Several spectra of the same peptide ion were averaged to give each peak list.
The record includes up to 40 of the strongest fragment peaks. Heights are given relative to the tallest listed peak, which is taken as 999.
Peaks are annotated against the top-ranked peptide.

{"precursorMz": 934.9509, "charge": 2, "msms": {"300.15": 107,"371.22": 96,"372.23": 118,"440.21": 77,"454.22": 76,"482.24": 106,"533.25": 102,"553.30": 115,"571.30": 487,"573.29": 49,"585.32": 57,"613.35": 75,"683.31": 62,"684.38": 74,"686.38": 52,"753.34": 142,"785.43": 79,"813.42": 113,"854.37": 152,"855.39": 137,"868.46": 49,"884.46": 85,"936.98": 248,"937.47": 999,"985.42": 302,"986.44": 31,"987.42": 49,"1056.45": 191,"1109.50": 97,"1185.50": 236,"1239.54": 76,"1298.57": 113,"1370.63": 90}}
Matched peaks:
533.25 → y4
753.34 → y6
854.37 → y7
985.42 → y8
1056.45 → y9
1185.50 → y10
1298.57 → y11
300.15 → b3
571.30 → b6
684.38 → b7
813.42 → b8
884.46 → b9
553.30 → b6-H2O
785.43 → a8
986.44 → y8 isotope
Peptide candidates:
* LADVTAIEAMTGYEEQK	high, 99%
Formula: C80H129N19O30S; Theoretical neutral mass: 1867.8873 Da

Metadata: The analysed material came from Zea mays. Fragmentation | CID.